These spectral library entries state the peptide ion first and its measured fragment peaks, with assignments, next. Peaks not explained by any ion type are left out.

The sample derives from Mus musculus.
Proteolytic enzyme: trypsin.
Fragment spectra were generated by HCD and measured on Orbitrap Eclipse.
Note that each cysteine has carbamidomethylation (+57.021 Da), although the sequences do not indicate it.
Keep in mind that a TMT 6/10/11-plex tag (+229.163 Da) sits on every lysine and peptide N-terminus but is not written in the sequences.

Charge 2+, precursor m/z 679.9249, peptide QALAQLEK
157.133 3 [int. AL-CO]
185.128 4 [int. AL]
200.103 6 [int. AQ]
230.170 100 [intact tag]
313.187 6 [int. LAQ]
330.234 26 [a1]
358.229 51 [b1]
376.276 33 [y1]
384.224 2 [int. ALAQ]
401.271 12 [a2]
429.266 48 [b2]
487.307 2 [y2-H2O]
505.318 14 [y2]
514.355 9 [a3]
542.350 32 [b3]
585.392 3 [a4]
613.387 23 [b4]
618.402 13 [y3]
713.450 5 [a5]
729.434 4 [y4-NH3]
741.445 21 [b5]
746.461 8 [y4]
817.497 13 [y5]
826.534 2 [a6]
854.529 5 [b6]
930.581 6 [y6]
983.571 5 [b7]
1001.617 7 [y7]
Confidence: 0.99